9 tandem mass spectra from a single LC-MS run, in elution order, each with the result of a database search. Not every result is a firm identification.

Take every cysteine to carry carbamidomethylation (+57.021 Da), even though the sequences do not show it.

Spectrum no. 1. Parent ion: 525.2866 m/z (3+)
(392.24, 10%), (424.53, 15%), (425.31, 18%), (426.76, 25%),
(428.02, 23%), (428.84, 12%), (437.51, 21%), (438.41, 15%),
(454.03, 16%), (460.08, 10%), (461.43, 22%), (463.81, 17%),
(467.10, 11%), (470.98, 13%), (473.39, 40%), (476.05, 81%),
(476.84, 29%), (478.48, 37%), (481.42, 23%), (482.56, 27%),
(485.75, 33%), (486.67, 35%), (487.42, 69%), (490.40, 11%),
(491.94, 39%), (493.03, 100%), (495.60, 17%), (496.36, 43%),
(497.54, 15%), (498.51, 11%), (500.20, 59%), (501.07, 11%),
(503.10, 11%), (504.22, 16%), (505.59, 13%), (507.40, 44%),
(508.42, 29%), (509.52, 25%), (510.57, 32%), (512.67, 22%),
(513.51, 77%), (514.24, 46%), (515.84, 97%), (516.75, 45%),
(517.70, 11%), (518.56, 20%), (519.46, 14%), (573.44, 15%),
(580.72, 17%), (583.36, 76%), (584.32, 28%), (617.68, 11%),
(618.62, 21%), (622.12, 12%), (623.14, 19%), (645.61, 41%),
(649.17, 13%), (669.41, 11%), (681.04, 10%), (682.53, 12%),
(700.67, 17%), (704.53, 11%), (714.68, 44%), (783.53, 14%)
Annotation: 425.31 y3 +LHR; 496.36 y4 +A; 583.36 y5 +S; 682.53 y6 +V; 783.53 y7 +T; 392.24 y7 2+; 573.44 y10 2+ +SFQ; 645.61 y12 2+ +GS; 700.67 b13 2+ or y13-H2O 2+; 497.54 y4 iso1; 584.32 y5 iso1
Peptide candidates:
1) (+27.99)-KKGSSFQTVSALHR 65%
2) K(+27.99)KGSSFQTVSALHR 15%
Localization is not certain.

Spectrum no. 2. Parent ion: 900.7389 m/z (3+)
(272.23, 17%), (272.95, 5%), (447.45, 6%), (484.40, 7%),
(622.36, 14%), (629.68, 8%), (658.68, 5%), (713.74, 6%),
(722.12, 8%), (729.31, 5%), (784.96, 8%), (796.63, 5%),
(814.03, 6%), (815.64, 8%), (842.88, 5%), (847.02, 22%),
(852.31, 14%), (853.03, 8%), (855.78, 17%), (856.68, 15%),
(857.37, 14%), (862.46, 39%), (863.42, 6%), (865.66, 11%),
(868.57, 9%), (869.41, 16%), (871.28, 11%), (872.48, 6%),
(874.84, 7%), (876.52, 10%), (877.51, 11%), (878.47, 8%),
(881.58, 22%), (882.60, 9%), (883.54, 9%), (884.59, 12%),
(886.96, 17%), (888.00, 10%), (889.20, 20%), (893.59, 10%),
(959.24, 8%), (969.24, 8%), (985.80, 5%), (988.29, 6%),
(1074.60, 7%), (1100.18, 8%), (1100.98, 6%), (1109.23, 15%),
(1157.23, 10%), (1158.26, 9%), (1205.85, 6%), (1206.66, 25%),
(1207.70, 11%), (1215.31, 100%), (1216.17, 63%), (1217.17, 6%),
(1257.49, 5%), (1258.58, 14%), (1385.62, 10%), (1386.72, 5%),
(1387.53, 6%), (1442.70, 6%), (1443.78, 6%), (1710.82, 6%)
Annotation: 272.23 y2 +PR; 484.40 y4 +PD; 796.63 y7 +PNT; 893.59 y8 +P; 447.45 y8 2+; 1074.60 y9 +T(+79.97); 1258.58 y11 +PS; 658.68 y12 2+ +G; 886.96 y17 2+; 1257.49 b13; 1385.62 b14 +Q; 1442.70 b15 +G; 814.03 b17 2+ +PS; 1215.31 b24 2+; 876.52 y8-NH3; 959.24 y19-H3PO4 2+; 855.78 b18-H3PO4 2+; 629.68 b13 2+ or y11 2+; 1100.18 b22-H2O 2+ or y21-NH3 2+; 868.57 precursor-H3PO4 3+; 1386.72 b14 iso1
Peptide candidates:
1) GRVDGSNLEGGSQQGPST(+79.97)PPNTPDPR 80%
2) GRVDGSNLEGGSQQGPS(+79.97)TPPNTPDPR 10%
Localization is not certain.

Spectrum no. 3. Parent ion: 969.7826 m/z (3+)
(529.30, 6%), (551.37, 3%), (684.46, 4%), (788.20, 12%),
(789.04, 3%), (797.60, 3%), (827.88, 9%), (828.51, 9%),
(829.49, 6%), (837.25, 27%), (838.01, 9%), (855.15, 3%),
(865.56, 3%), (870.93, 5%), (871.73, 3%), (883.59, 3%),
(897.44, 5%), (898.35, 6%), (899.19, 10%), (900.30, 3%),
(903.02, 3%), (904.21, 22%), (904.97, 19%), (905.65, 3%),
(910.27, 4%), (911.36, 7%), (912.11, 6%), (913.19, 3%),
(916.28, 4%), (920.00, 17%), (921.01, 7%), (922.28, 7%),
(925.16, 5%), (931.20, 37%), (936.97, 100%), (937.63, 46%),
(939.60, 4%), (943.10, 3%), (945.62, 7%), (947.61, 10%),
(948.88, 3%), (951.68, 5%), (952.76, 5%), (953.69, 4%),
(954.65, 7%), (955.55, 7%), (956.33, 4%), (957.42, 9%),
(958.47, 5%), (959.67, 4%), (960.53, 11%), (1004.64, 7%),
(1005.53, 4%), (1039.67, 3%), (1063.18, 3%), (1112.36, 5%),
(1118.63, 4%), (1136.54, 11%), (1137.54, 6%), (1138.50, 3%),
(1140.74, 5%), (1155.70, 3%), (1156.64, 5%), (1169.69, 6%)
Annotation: 529.30 y5; 828.51 y8 +PSD; 957.42 y9 +E; 837.25 y15 2+; 899.19 b8; 1136.54 b11-H3PO4; 788.20 y14 2+ or y15-H3PO4 2+; 936.97 precursor-H3PO4 3+; 829.49 y8 iso1; 900.30 b8 iso1; 958.47 y9 iso1
Peptide candidates:
1) TPEKLDNTPAS(+79.97)PPRS(+79.97)PTEPSDTPIAK as its M+1 isotope 65%
2) TPEKLDNTPAS(+79.97)PPRSPT(+79.97)EPSDTPIAK as its M+1 isotope 20%
3) TPEKLDNTPASPPRS(+79.97)PT(+79.97)EPSDTPIAK as its M+1 isotope 10%
Localization is not certain.

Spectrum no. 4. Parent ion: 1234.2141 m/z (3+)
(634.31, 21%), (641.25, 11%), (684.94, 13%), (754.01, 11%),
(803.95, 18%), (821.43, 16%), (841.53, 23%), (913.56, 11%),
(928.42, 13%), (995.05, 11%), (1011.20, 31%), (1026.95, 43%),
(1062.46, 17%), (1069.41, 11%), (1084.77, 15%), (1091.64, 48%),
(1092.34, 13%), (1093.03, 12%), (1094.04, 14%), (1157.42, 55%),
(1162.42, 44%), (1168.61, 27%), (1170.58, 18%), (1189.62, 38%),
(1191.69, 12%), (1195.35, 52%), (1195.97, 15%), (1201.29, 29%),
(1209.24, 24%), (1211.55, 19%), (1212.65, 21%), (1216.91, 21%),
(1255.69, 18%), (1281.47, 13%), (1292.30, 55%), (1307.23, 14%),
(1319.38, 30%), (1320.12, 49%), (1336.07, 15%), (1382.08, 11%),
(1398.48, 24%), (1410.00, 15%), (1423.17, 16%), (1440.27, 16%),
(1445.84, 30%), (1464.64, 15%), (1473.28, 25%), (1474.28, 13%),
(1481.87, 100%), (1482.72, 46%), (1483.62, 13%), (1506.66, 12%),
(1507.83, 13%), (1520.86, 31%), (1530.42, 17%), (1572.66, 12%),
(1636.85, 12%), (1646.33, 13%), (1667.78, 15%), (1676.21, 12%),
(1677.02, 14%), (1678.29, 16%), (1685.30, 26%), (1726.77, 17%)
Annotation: 1464.64 y26 2+; 1507.83 b26 2+; 1572.66 b27 2+ +E
Peptide candidates:
1) ELELQCLDGDDAKVTFDEENGLDEYDEVPM(+15.99)PV 15%
2) GGKMVGSPDTVGM(+15.99)SYGSYMEEKHVPPPN(+0.98)MTTNER 15%
3) GGKMVGSPDTVGM(+15.99)SYGSYMEEKHVPPPNMTTN(+0.98)ER 15%
4) GGKMVGSPDTVGM(+15.99)SYGSYMEEKHVPPPNMTTNER as its M+1 isotope 10%

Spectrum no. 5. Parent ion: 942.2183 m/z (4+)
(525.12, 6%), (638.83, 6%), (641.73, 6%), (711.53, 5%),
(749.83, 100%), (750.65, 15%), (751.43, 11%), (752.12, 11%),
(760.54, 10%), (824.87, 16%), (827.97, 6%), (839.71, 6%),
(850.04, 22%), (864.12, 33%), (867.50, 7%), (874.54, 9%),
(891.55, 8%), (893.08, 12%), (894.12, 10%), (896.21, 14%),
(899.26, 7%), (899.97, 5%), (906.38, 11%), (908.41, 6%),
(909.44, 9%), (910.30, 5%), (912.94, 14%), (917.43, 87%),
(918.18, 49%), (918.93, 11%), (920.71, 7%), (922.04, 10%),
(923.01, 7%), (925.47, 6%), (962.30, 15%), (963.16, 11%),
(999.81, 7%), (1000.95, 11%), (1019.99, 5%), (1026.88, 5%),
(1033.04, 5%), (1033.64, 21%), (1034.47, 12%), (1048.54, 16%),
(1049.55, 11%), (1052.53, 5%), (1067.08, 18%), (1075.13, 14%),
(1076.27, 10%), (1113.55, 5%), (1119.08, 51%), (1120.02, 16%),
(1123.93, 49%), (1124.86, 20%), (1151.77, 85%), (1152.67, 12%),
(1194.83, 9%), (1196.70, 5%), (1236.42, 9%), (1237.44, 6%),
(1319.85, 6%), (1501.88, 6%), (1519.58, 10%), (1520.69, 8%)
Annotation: 1048.54 y9; 1501.88 y13; 962.30 y17 2+; 1026.88 y18 2+ +E; 1075.13 y19 2+ +P; 1123.93 y20 2+ +P; 749.83 y20 3+; 1236.42 y22 2+ +PQ; 1519.58 b14; 760.54 b14 2+; 922.04 b17 2+ +PPE; 711.53 b14-H3PO4 2+; 912.94 b17-H2O 2+; 908.41 a9; 917.43 precursor-H3PO4 4+; 1049.55 y9 iso1
Peptide candidates:
1) S(+79.97)PEPSAVTSRDSPQPPEPQPVPEKVPEPKPEPVR as its M+1 isotope 55%
2) SPEPSAVTSRDS(+79.97)PQPPEPQPVPEKVPEPKPEPVR as its M+1 isotope 20%
3) SPEPS(+79.97)AVTSRDSPQPPEPQPVPEKVPEPKPEPVR as its M+1 isotope 10%
Localization is not certain.

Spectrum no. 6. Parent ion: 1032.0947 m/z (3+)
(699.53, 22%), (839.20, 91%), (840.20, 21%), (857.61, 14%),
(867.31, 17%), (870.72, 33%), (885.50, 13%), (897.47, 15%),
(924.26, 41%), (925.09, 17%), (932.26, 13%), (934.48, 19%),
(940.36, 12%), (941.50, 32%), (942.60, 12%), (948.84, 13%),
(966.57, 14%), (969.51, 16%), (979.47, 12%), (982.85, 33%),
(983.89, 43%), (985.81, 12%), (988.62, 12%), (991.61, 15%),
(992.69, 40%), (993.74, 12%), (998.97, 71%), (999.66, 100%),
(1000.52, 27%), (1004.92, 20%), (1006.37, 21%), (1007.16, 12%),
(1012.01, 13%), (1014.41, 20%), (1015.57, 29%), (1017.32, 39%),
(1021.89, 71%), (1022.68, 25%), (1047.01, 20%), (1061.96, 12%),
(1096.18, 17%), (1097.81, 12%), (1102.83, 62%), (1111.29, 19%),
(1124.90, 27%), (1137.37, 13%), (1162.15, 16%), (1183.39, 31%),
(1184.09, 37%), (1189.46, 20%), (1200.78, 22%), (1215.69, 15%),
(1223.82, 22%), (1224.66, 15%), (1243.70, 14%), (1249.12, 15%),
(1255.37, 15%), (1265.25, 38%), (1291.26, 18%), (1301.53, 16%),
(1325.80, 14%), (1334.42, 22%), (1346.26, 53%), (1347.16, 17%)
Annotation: no assignments
Peptide candidates: no peptide assigned

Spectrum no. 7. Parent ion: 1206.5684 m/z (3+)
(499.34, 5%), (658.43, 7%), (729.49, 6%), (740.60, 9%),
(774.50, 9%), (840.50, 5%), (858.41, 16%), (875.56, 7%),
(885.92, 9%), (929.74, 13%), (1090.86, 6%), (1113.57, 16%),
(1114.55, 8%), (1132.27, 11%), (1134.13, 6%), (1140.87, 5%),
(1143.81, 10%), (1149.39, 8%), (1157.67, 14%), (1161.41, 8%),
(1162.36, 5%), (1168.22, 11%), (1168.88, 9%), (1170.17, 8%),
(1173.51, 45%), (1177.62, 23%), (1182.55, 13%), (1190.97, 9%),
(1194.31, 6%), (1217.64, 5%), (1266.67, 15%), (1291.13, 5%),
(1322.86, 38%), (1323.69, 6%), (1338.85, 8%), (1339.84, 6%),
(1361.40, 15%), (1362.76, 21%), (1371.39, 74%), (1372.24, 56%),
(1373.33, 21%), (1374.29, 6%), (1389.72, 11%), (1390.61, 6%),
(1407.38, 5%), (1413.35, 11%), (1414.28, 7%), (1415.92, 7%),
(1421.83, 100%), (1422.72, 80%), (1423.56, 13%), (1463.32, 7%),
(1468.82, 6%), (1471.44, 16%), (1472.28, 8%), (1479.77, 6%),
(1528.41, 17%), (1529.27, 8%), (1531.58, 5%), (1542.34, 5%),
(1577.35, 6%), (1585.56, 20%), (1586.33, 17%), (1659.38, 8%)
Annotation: 499.34 y5; 729.49 y7 +TE; 858.41 y8 +E; 1113.57 y11 +PSA; 1322.86 y24 2+; 1371.39 y25 2+ +P; 1421.83 y26 2+ +T; 1471.44 y27 2+ +V; 1528.41 y28 2+ +N; 774.50 b7; 875.56 b8 +T; 1168.88 b21 2+; 840.50 y8-H2O; 1182.55 y12-H3PO4; 1585.56 y29 2+ or b29-H2O 2+; 1173.51 precursor-H3PO4 3+; 1114.55 y11 iso1
Peptide candidates:
1) VAEFNNVTPLSEEEVTSVKDM(+15.99)S(+79.97)PSAETEAPLAK as its M+2 isotope 80%
2) VAEFNNVTPLSEEEVTS(+79.97)VKDM(+15.99)SPSAETEAPLAK as its M+2 isotope 5%
Localization is not certain.

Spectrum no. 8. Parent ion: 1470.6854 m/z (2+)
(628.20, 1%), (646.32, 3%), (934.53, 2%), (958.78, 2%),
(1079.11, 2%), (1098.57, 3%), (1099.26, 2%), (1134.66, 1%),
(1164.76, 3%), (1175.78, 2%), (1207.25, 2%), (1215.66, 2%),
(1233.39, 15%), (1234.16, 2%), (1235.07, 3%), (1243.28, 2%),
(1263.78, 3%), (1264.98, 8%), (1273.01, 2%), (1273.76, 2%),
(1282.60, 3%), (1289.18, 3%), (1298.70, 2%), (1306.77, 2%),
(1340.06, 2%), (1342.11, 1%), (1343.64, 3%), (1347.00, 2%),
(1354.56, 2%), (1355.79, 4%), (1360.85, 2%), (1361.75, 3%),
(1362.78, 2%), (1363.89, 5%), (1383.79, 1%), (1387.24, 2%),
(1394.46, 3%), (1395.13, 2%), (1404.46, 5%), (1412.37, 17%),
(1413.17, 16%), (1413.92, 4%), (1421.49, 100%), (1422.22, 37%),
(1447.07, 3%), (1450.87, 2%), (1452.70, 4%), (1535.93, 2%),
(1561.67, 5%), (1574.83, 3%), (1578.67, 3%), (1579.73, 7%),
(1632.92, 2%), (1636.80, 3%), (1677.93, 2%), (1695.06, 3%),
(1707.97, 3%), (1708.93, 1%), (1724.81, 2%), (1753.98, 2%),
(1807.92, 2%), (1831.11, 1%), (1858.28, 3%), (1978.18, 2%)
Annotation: 646.32 y6; 1394.46 y12; 1578.67 y14 +PS; 1361.75 b11; 1561.67 y14-NH3; 1215.66 b10-H2O; 1263.78 b11-H3PO4; 1343.64 b11-H2O; 1360.85 b12-H3PO4; 1677.93 b15-H3PO4; 1098.57 b19-H3PO4 2+; 1233.39 b10 or b22-H3PO4 2+; 1421.49 precursor-H3PO4 2+; 1362.78 b11 iso1
Peptide candidates:
1) RT(+79.97)PSLLEQEVKPSTELEYLGPDEND as its M+1 isotope 60%
2) RTPS(+79.97)LLEQEVKPSTELEYLGPDEND as its M+1 isotope 30%
Localization is not certain.

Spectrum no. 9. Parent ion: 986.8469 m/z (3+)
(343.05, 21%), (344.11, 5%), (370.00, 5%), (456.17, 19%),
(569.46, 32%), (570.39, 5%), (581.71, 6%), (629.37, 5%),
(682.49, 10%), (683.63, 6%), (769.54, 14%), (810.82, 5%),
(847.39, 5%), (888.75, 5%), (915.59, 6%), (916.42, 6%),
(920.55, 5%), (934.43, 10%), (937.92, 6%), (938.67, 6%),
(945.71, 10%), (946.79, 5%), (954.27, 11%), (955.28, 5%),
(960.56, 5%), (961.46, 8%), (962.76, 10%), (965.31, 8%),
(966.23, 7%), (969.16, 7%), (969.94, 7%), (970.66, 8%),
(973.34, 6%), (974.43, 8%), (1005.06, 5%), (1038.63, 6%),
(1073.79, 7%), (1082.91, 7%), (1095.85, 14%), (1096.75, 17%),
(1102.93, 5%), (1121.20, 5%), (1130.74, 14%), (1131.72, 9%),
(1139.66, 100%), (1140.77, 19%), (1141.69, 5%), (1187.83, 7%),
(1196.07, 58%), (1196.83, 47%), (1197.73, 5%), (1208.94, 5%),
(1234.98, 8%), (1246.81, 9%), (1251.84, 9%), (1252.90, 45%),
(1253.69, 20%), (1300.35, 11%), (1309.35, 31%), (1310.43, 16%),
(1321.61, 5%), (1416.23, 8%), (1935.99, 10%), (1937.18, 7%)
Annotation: 945.71 y17 2+; 1095.85 y20 2+ +DNA; 1196.07 y22 2+ +LS; 569.46 b5; 682.49 b6 +L; 769.54 b7 +S; 343.05 b3 or y3; 456.17 b4 or y4; 1251.84 b23 2+ or y23 2+
Peptide candidates:
1) (+27.99)-GEQILLSDNAASLAVQAFLQMCNLPVK 25%

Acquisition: The origin of the sample is Mus musculus. The study asks how aging changes the heart proteome and phosphoproteome in mice, and whether the mitochondria-targeted peptide elamipretide (SS-31) reverses these changes. Hearts from young mice, old mice, and old mice treated with elamipretide for 8 weeks were analysed by label-free shotgun proteomics. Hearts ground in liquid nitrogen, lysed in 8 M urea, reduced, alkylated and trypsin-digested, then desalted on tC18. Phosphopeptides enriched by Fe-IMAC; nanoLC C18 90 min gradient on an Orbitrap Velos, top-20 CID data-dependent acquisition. Digestion enzyme: trypsin. Fragmentation type: CID. The fragment scans are low resolution (about ±0.5 m/z).